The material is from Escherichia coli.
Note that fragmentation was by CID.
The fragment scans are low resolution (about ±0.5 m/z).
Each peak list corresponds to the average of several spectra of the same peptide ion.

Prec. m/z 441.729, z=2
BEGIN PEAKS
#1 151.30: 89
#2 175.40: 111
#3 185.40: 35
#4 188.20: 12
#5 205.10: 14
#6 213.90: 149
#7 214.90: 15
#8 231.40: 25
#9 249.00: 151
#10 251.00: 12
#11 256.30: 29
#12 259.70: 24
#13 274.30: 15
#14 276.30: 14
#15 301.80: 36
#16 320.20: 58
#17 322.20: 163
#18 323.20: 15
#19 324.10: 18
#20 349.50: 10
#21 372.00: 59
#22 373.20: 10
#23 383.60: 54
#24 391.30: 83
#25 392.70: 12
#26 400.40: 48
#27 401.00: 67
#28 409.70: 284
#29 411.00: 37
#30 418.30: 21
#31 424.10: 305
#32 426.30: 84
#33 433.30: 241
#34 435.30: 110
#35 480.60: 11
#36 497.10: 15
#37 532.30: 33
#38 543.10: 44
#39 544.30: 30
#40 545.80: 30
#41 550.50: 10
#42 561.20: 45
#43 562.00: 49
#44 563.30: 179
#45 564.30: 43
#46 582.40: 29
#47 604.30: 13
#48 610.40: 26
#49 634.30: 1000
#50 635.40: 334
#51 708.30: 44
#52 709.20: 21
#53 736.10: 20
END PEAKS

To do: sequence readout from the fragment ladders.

Precursor m/z 441.729 at 2+ works out to 881.443 Da neutral mass.

For the y series, read from the C-terminus and start from water plus a proton (19.018):
y2 322.20: +303.18 = a gap (could be F + R, or M(+15.99) + R, in either order)
y3 435.30: +113.10 = L/I
y4 563.30: +128.00 = K/Q
y5 634.30: +71.00 = A
End of the y ladder to MH+: 248.15 = a gap (could be F + T, or M(+15.99) + T, in either order)

Starting from a proton (1.007), the b series reads from the N-terminus:
b2 249.00: +247.99 = a gap (could be F + T, or M(+15.99) + T, in either order)
b3 320.20: +71.20 = A
b5 561.20: +241.00 = a gap (could be K/Q + L/I, in either order)
b6 708.30: +147.10 = F
From the last b ion to the whole peptide (MH+, less water): 156.14 = R

From these steps alone: <gap 247.99>A(K/Q)LFR. L = Leu or Ile.

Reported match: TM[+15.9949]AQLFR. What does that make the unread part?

247.99 = TM[+15.9949] (calculated 248.083)
Total: 881.443 Da calculated, 881.443 Da from the precursor.

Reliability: near certain
Peak identities: b2 = 249.00, b3 = 320.20, y2 = 322.20, y6++ = 391.30, y3-NH3 = 418.30, y3 = 435.30, b5 = 561.20, y4 = 563.30, y4 isotope = 564.30, y5 = 634.30, y5 isotope = 635.40, b6 = 708.30, b6 isotope = 709.20